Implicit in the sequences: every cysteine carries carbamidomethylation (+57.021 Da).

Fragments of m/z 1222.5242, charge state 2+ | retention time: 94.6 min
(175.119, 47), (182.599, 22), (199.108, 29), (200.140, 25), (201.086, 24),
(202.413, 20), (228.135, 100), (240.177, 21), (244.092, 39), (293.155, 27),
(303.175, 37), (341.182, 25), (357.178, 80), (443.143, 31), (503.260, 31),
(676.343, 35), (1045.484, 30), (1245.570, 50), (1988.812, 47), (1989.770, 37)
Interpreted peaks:
b2 228.135
b3 357.178
y12 1245.570
y19 1988.812
y1 175.119
int(NE) 244.092
y2 303.175
y4 503.260
int(PDDD) 443.143
y10 1045.484
a2 200.140
int(AE) 201.086
Matches:
- INEVPDDDDADAEAEAAAEAEQR, 0.90
Modifications: none
Precursor error: +3.3 ppm
Share of listed intensity explained: 72%
Protein match: Cilia- and flagella-associated protein 74 (CFAP74, D4P3R7)
Protein positions: 1318-1340
Taxon: Chlamydomonas reinhardtii
Stretches of unproven order: I1-N2, P5-D11, A12-E13, A14-E19, A20-E21

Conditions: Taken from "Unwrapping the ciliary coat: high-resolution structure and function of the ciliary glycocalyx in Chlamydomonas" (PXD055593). The material is from Chlamydomonas reinhardtii. Recorded for this sample: strain: M32; genotype: wild type; material: isolated cilia. Digested with trypsin. Which instrument and fragmentation? Q Exactive HF and HCD.